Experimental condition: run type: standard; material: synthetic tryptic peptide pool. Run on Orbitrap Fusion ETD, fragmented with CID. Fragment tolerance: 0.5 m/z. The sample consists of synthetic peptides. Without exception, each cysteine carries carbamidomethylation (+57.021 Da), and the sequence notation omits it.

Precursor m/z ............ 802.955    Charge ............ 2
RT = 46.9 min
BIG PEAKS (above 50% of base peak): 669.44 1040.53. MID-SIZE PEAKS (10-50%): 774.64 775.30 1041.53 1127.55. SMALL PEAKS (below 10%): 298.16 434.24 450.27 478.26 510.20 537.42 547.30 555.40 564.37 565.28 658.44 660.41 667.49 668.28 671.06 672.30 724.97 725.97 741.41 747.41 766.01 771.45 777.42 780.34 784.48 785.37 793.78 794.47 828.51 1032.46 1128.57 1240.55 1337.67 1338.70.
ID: GPLPLSPDSPATLLAR
Confidence in the match: near certain
Competing matches: nothing close
PTMs: none
Intensity explained: 81%
Annotation: y7 741.41, y8 828.51, y10 1040.53, y11 1127.55, y11^2+ 564.37, y12 1240.55, y13 1337.67, y13^2+ 669.44, y14^2+ 725.97, y15^2+ 774.64, b5 478.26, b6 565.28, b8 777.42, b11 1032.46, y13-H2O^2+ 660.41, b6-H2O 547.30, a5 450.27, a6 537.42, parent-H2O^2+ 793.78, y10 isotope 1041.53, y11 isotope 1128.57, y13 isotope 1338.70